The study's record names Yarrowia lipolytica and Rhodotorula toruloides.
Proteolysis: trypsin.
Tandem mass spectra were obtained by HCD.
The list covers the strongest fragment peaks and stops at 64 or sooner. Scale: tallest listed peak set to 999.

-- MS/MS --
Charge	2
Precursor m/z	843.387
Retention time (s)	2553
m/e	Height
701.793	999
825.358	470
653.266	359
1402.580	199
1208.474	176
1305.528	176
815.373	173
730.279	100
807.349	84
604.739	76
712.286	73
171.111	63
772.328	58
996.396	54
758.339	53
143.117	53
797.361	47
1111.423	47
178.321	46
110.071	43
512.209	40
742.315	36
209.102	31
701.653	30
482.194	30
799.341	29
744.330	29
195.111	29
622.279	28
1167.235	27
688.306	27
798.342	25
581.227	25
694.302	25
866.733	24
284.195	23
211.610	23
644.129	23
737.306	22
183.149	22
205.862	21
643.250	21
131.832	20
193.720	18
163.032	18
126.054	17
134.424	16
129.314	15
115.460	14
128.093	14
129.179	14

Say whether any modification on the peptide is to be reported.
None to report.

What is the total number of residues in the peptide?
It has 17 residues.

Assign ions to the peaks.
- y6+, 622.279
- y7+ +D, 737.306
- y10+ +SGD, 996.396
- y11+ +D, 1111.423
- y12+ +P, 1208.474
- y12++, 604.739
- y13+ +P, 1305.528
- y13++, 653.266
- y14+ +P, 1402.580
- y14++, 701.793
- y15++ +L, 758.339
- b2+ +AV, 171.111
- b3+ +L, 284.195
- y16-NH3++, 799.341
- a2+, 143.117
- int PP, 195.111

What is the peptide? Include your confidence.
AVLPPPDSGDDEGGMTK (99%)

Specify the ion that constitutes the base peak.
What appears at m/z 701.793 is y14++, namely the last 14 residues (PPPDSGDDEGGMTK), charge 2+.